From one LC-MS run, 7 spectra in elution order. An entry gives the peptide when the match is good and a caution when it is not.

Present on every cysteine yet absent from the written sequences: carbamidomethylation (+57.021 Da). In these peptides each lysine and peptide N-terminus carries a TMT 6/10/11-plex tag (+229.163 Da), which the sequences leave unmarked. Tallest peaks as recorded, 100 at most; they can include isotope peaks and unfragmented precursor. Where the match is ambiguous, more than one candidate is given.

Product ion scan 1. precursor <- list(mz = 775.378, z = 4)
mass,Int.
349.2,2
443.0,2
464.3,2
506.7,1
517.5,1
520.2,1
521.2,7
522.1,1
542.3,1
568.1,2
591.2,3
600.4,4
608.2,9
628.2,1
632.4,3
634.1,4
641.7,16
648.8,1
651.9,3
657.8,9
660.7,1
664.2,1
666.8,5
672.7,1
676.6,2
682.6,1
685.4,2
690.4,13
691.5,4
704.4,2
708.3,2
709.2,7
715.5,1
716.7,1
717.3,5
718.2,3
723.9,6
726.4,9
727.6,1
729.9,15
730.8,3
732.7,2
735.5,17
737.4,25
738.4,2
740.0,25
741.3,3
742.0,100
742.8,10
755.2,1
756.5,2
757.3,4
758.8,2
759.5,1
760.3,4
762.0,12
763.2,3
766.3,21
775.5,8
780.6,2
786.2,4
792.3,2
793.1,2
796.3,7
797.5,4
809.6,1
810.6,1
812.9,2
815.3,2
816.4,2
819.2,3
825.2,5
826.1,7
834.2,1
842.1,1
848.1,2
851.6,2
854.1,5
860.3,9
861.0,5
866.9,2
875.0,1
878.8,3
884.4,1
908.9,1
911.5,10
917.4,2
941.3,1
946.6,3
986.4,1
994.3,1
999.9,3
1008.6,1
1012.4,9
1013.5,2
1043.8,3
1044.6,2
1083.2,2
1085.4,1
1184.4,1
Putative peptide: PAEKPAETPVATS[+79.9663]PTATDSTSGDSSR
Est. probability: 85%
Lower-ranked matches: PAEKPAETPVATSPT[+79.9663]ATDSTSGDSSR 5%
PTMs: phosphorylation on S13
Formula: C120[13C]8H211N32[15N]2O52P
Theoretical neutral mass: 3097.4858 Da
From protein: UV excision repair protein RAD23 homolog B (RAD23B, P54727)
Order taken from the database: P1-P9, A11-A16, D23-R26
Marked peaks, assuming the first:
740.0 → b10++
766.3 → y15-H2O++
641.7 → y13++ or b8++
690.4 → b9++
762.0 → y16-H3PO4++
911.5 → y9+
726.4 → y15-H3PO4++
1012.4 → y10+
608.2 → y6+
521.2 → y5+
796.3 → y8+
709.2 → y7+
797.5 → y8+ iso1
464.3 → y4+
1013.5 → y10+ iso1
522.1 → y5+ iso1

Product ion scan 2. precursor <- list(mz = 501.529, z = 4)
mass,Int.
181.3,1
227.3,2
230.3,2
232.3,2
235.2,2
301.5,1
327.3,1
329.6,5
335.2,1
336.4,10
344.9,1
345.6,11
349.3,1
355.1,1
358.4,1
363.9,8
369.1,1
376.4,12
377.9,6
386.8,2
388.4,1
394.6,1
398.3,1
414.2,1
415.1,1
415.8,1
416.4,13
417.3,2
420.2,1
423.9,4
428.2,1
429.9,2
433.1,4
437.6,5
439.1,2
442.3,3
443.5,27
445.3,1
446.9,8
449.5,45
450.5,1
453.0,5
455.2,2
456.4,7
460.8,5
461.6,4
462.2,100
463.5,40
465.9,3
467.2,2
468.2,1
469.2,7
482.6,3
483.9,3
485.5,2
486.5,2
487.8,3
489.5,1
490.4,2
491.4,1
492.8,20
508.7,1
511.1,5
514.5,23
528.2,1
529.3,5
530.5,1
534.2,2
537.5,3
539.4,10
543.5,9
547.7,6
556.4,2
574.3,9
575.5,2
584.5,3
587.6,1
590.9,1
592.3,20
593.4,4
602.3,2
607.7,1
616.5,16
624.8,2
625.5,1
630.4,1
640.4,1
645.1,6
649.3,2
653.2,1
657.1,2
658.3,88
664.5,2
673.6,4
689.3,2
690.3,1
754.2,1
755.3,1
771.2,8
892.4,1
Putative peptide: VSLEPHQGPGT[-18.0106]PESK
Est. probability: 80%
Lower-ranked matches: VSLEPHQGPGTPES[-18.0106]K 5%; anything else 15%
From protein: Nuclear mitotic apparatus protein 1 (NUMA1, Q14980)
Marked peaks, assuming the first:
658.3 → b11++ or b4+
449.5 → y11+++
463.5 → y2+
592.3 → y3+
616.5 → b10++
416.4 → b2+
376.4 → y1+
345.6 → y4++
539.4 → b8++
574.3 → y3-H2O+
771.2 → b13++
446.9 → b6++
529.3 → b3+
511.1 → b7++
593.4 → y3+ iso1
673.6 → y11++
556.4 → y9++
417.3 → b2+ iso1

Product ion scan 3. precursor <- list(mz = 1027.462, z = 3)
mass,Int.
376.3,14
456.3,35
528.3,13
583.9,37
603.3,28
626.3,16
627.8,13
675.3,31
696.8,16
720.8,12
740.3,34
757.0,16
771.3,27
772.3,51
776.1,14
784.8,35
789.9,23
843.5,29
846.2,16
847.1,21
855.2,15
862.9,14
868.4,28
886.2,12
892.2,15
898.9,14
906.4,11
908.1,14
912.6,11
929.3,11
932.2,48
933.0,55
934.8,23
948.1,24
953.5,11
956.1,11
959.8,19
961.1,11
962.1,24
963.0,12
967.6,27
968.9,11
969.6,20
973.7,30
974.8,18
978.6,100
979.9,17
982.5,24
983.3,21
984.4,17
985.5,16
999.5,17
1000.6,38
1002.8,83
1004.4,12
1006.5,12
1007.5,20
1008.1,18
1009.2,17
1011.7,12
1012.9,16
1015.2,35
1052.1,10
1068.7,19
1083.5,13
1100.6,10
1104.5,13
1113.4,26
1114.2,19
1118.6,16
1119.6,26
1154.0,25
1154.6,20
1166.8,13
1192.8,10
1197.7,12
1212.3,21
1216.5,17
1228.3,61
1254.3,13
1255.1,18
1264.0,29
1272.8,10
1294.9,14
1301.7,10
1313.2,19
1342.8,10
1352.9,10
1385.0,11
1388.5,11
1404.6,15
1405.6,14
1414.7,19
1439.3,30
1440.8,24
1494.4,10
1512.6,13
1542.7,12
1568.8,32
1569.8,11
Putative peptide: S[+79.9663]GGDGGDEVEGSGVGAGEGETVQHFPLAR
Est. probability: 99%
PTMs: phosphorylation on S1
Formula: C122[13C]4H196N36[15N]O51P
Theoretical neutral mass: 3079.3723 Da
From protein: Zinc finger and BTB domain-containing protein 10 (ZBTB10, Q96DT7)
Order taken from the database: G2-D4, G5-D7, E8-V9, G13-V14, G15-A16, G17-G19, Q23-H24, P26-R29
Marked peaks:
1228.3 → y25++
772.3 → b16-H3PO4++
784.8 → y15++
456.3 → y4+
740.3 → b6+ or y6+
1568.8 → y15+
1264.0 → b25-H3PO4++
603.3 → y5+
868.4 → y7+
967.6 → y8+
1440.8 → y13+
1212.3 → b10+
1068.7 → y9+
1414.7 → b14-H3PO4+
999.5 → y20++
626.3 → b4+
855.2 → b7+
862.9 → y17++
528.3 → b4-H3PO4+
1512.6 → b14+
1083.5 → b9+
1542.7 → b16-H3PO4+
1197.7 → y10+
1569.8 → y15+ iso1
906.4 → y18++
1342.8 → y28++

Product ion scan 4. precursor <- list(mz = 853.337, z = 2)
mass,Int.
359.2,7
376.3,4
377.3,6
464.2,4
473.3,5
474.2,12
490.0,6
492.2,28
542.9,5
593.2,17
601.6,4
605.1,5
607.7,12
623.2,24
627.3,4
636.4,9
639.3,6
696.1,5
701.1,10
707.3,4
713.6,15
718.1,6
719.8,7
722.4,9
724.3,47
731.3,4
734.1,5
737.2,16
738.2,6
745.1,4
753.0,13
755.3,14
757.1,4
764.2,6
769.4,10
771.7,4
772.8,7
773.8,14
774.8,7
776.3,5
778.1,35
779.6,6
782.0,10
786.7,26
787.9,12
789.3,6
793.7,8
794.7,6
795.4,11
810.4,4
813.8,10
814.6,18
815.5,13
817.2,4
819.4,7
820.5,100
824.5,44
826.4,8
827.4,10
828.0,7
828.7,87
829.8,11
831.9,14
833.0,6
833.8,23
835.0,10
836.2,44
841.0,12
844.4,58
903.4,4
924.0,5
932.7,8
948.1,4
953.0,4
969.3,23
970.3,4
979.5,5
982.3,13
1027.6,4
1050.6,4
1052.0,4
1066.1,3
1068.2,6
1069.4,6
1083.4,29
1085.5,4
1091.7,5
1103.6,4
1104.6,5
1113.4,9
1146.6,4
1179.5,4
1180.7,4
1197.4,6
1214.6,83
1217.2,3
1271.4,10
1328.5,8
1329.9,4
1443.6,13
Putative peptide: FSEMMNNMGGDED
Est. probability: 99%
PTMs: only the fixed ones
Formula: C65[13C]4H105N16[15N]O27S3
Theoretical neutral mass: 1704.6632 Da
From protein: Prostaglandin E synthase 3 (PTGES3, Q15185)
Order taken from the database: M5-N6, E12-D13
Marked peaks:
1214.6 → b8+
844.4 → p-H2O++
724.3 → b4+
1083.4 → b7+
492.2 → y5+
623.2 → y6+
969.3 → b6+
593.2 → b3+
737.2 → y7+
1443.6 → b11+
982.3 → y9+
474.2 → y5-H2O+
827.4 → a5+
1271.4 → b9+
1113.4 → y10+
1328.5 → b10+
377.3 → b1+
1197.4 → b8-NH3+
738.2 → y7+ iso1
464.2 → b2+
970.3 → b6+ iso1

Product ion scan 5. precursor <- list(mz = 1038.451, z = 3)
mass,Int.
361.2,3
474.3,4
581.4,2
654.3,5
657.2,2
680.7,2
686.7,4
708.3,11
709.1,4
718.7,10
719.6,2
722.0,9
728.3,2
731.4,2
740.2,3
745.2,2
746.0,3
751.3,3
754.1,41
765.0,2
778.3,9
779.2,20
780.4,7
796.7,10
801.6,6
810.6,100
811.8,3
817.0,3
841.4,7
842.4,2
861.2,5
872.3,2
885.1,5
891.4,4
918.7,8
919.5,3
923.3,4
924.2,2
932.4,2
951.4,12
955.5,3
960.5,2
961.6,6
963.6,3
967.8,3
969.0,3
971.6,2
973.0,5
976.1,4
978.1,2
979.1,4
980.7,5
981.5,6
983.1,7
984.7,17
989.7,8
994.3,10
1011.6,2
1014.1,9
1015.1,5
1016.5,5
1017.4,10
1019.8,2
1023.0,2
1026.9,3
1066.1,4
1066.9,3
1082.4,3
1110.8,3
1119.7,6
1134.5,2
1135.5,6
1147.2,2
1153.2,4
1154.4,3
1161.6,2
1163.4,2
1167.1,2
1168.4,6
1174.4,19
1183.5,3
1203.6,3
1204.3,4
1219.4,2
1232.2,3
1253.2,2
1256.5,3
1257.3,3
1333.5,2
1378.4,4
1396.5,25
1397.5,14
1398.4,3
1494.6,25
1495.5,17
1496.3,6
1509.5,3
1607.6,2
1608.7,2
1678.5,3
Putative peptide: MLPHAPGVQM[+15.9949]QAIPEDAVHEDS[+79.9663]GDED
Est. probability: 98%
PTMs: oxidation on M10 and phosphorylation on S22
Formula: C124[13C]4H199N33[15N]O50PS2
Theoretical neutral mass: 3112.3358 Da
From protein: Histone deacetylase 2 (HDAC2, Q92769)
Order taken from the database: P3-H4, P6-Q11, P14-D16, E20-D21, S22-D24
Marked peaks:
810.6 → b13++
754.1 → b12++
1494.6 → y13+
1396.5 → y13-H3PO4+
779.2 → b5+
1495.5 → y13+ iso1
951.4 → b24+++
708.3 → b4+
994.3 → b25+++
718.7 → b11++
780.4 → b5+ iso1
983.1 → y8+
1016.5 → b17++
885.1 → y8-H3PO4+
474.3 → b2+
1153.2 → y10+
1066.1 → b18++
709.1 → b4+ iso1
1256.5 → b21++
1203.6 → y22++
1509.5 → y14-H3PO4+
361.2 → b1+
1678.5 → y15+
1608.7 → y14+ iso1
1134.5 → b19++
1607.6 → y14+

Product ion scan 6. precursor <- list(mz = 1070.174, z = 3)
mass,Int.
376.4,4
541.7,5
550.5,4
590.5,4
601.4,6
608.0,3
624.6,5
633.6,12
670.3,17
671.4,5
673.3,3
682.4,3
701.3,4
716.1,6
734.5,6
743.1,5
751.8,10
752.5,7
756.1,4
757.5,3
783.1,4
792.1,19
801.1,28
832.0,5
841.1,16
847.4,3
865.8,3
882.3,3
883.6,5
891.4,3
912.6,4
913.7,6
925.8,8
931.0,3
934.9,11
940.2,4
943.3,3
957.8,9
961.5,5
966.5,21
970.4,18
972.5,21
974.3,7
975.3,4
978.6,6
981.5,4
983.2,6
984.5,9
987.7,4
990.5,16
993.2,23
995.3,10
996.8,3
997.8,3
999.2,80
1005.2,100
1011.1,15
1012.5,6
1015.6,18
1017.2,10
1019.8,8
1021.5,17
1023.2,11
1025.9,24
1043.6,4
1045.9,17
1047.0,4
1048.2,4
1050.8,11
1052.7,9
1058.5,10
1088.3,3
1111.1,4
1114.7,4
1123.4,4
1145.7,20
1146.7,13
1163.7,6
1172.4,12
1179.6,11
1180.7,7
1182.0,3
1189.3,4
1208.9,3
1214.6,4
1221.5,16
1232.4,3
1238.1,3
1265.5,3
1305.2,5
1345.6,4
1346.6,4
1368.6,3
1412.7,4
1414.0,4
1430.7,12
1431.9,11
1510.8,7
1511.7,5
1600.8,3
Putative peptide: NTGVS[+79.9663]PASRPS[+79.9663]PGTPTS[+79.9663]PSNLTSGLK
Est. probability: 50%
Lower-ranked matches: NTGVS[+79.9663]PASRPS[+79.9663]PGT[+79.9663]PTSPSNLTSGLK 20%; NTGVS[+79.9663]PASRPSPGT[+79.9663]PTS[+79.9663]PSNLTSGLK 10%; NTGVSPAS[+79.9663]RPS[+79.9663]PGTPTS[+79.9663]PSNLTSGLK 5%; anything else 15%
From protein: Regulation of nuclear pre-mRNA domain-containing protein 2 (RPRD2, Q5VT52)
Marked peaks, assuming the first:
1005.2 → b8-H2O+
801.1 → b14-H3PO4++
966.5 → y17-H3PO4++
1145.7 → y9+
1015.6 → y17++
670.3 → b5-H3PO4+
841.1 → b14-H2O++
1221.5 → y21++
1146.7 → y9+ iso1
633.6 → y4+
1179.6 → b9+
1023.2 → b8+ or b17-H2O++
1180.7 → b9+ iso1
1510.8 → y12+
601.4 → b4+
734.5 → y5+
1511.7 → y12+ iso1
883.6 → y15++
961.5 → y7+
671.4 → b5-H3PO4+ iso1
376.4 → y1+
1189.3 → b21-H3PO4++
1412.7 → y12-H3PO4+
1214.6 → y10-H3PO4+
673.3 → b11-H3PO4++
608.0 → y10-H3PO4++
1600.8 → b14-H3PO4+
757.5 → y13-H3PO4++
1238.1 → b21++

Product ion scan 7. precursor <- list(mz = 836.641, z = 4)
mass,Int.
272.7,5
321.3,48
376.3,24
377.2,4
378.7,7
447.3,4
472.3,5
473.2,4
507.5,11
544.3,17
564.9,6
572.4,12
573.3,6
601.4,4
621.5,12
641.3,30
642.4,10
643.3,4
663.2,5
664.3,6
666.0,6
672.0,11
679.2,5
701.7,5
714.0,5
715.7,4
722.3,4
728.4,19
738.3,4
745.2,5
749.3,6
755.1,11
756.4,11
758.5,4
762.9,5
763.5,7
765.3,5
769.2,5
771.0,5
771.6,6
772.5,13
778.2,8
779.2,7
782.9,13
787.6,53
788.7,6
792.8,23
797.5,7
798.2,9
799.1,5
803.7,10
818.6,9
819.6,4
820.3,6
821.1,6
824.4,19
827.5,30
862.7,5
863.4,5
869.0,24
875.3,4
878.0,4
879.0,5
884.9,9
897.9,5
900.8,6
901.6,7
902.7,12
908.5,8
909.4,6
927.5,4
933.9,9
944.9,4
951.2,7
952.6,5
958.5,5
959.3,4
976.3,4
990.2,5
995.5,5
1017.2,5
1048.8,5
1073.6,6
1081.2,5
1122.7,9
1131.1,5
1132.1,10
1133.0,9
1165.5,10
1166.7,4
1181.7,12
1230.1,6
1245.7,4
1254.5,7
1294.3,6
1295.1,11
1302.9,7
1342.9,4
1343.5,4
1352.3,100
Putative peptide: KVDVIDLTIES[+79.9663]S[+79.9663]S[+79.9663]DEEEDPPAK
Est. probability: 98%
PTMs: phosphorylation on S11, phosphorylation on S12 and phosphorylation on S13
Formula: C126[13C]12H229N27[15N]3O58P3
Theoretical neutral mass: 3342.5418 Da
From protein: E3 SUMO-protein ligase PIAS2 (PIAS2, O75928)
Order taken from the database: K1-I5, D6-L7, E10-D14
Marked peaks:
1352.3 → b18++
321.3 → y4++
641.3 → y4+
827.5 → b11-H3PO4++
376.3 → y1+
728.4 → b9++
544.3 → y3+
621.5 → b7++
572.4 → y8++
507.5 → b5++
756.4 → y5+
672.0 → b8++
1295.1 → b17++
642.4 → y4+ iso1
1165.5 → b15++
1230.1 → b16++
447.3 → y2+
1245.7 → b17-H3PO4++
1342.9 → b8+
944.9 → y13++
377.2 → y1+ iso1

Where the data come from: The sample is from Homo sapiens. Nuclear/cytosolic fractionation; LysC/trypsin digestion, TMT labelling and pooling, Fe-NTA phosphopeptide enrichment, high-pH reversed-phase fractionation (6 fractions); nanoLC on Accucore150 C18, Orbitrap Fusion Lumos, SPS-MS3 TMT. Recorded for this sample: strain: HEK293T; material: cells; extract: phosphopeptide enrichment (Fe-NTA); fraction: 5. Digestion protease: trypsin. The instrument was Orbitrap Fusion Lumos, and the fragmentation method was CID. Fragment masses are of low resolution, good to about 0.5 m/z.